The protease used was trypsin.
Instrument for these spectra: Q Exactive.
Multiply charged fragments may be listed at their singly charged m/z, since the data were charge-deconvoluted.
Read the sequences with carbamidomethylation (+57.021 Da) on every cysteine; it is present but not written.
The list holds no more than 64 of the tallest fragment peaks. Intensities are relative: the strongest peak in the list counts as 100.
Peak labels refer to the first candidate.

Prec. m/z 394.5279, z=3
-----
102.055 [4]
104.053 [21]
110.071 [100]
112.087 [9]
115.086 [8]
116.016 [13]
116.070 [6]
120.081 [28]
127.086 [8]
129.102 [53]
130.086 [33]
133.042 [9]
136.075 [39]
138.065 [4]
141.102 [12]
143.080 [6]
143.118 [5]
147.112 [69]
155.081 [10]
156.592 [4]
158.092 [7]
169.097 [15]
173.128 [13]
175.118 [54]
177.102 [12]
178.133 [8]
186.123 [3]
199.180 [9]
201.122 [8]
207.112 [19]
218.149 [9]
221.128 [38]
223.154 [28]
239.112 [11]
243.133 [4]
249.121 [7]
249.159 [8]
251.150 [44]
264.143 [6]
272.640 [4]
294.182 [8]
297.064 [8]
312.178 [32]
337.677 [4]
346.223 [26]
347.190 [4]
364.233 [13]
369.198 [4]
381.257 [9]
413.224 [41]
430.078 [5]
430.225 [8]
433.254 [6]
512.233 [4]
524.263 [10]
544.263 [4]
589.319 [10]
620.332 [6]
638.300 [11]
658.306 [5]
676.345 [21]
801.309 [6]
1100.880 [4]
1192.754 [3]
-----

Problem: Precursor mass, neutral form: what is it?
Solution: The value is 1180.562 Da, the product of (m/z − 1.00728) and 3.

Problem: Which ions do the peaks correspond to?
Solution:
ion	m/z
imm(H)	110.071
y1	175.118
b2	251.150
y3	413.224
y2	312.178
a2	223.154
b3-H2O	346.223
imm(M)	104.053
b3	364.233
b5	638.300
TH internal	239.112
b4	524.263
imm(C(cam))	133.042
imm(R-NH3)	112.087
y1-NH3	158.092
y6-NH3	801.309
y5	658.306
y4	544.263
y2 2+	156.592

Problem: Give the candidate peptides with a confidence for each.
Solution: {"HLLCNMTHR": "99%"}

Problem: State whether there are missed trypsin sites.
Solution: None.

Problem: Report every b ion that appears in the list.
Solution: b2, b3, b4 and b5.